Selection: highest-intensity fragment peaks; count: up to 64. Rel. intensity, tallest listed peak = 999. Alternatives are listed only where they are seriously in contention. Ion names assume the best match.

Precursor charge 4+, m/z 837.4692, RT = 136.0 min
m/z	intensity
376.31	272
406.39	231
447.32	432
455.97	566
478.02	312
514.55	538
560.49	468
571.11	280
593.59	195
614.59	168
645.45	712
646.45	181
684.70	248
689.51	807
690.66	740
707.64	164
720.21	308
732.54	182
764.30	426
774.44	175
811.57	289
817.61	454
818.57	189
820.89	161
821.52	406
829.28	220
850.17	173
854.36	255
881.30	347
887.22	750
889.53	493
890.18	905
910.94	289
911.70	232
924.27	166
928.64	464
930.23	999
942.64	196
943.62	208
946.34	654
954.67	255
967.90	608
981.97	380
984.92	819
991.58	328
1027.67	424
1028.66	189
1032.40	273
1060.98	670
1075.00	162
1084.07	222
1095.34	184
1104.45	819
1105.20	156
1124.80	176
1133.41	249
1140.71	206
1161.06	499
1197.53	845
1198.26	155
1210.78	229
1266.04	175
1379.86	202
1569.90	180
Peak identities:
ion	m/z
y1	376.31
y2	447.32
y6^2	478.02
y3	560.49
b9^2	571.11
y13^3	593.59
b10^2	614.59
b4	645.45
b4 iso1	646.45
y4	689.51
y17^3	707.64
b13-18^2	720.21
y19^3	774.44
b6-18	811.57
y5	817.61
y5 iso1	818.57
b15^2	854.36
b23^3	887.22
y13^2	889.53
b16^2	910.94
b7	928.64
b24^3	930.23
y14^2	946.34
y6	954.67
b25^3	967.90
y15^2	981.97
b17^2	984.92
b26^3	991.58
b8	1027.67
b8 iso1	1028.66
y16^2	1032.40
y17^2	1060.98
b19^2	1084.07
y18-18^2	1095.34
y18^2	1104.45
b20^2	1133.41
b9	1140.71
y19^2	1161.06
b21^2	1197.53
b22^2	1266.04
y10	1379.86
b14	1569.90
Hits:
#1 (tmt)-SLSQPSVVLSGTAIHNFPTVQHQELAK(tmt) | very high
PTMs: a TMT 6/10/11-plex tag on the N-terminus and a TMT 6/10/11-plex tag on K27 | Elemental formula: C144[13C]8H246N38[15N]2O44 | Calculated monoisotopic mass: 3345.8451 Da | Error: +0.8 ppm | Backbone bonds with an ion: 20 of 26 | Protein match: Protein PRRC2C (PRRC2C, Q9Y520) | Organism: Homo sapiens | Observed mass: 3345.848 Da

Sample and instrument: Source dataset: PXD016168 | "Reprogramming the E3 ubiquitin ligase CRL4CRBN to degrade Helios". The biological source of the sample is Homo sapiens. Conditions of this sample: run type: fraction series; strain: Jurkat; material: cells; health: T-cell acute lymphoblastic leukemia cell line; time: 4 hours; tmt channels: vehicle (DMSO) x3, ALV1 1 µM, ALV2 1 µM; fraction: 8. Protein digestion was performed with trypsin. Setup: Orbitrap Fusion Lumos, CID. Low-resolution MS/MS; allow 0.5 m/z on fragment masses.